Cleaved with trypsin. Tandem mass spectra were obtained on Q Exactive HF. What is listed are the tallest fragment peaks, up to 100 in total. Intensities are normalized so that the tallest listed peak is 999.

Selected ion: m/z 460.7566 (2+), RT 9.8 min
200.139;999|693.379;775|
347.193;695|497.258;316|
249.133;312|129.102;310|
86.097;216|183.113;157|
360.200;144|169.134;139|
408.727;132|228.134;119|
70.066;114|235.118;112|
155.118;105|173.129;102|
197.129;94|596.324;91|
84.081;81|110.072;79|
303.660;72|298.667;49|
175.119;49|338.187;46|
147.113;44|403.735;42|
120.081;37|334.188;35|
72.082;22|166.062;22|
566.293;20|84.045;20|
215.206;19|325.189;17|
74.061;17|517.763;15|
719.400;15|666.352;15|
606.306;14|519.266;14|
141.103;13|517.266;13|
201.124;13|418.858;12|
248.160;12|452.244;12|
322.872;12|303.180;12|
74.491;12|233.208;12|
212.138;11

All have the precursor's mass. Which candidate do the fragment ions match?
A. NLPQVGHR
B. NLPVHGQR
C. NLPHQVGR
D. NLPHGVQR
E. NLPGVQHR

B = NLPVHGQR.

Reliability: 0.99
Peak annotations: 70.07 (imm. P) | 72.08 (imm. V) | 84.05 (imm. Q-NH3) | 86.10 (imm. L/I) | 110.07 (imm. H) | 169.13 (internal PV-CO) | 175.12 (y_1) | 197.13 (internal PV) | 200.14 (a_2) | 228.13 (b_2) | 249.13 (y_4(2+)) | 298.67 (y_5(2+)) | 303.18 (y_2) | 325.19 (b_3) | 334.19 (internal PVH) | 347.19 (y_6(2+)) | 360.20 (y_3) | 403.74 (y_7(2+)) | 452.24 (precursor-NH3(2+)) | 497.26 (y_4) | 519.27 (internal PVHGQ) | 596.32 (y_5) | 693.38 (y_6)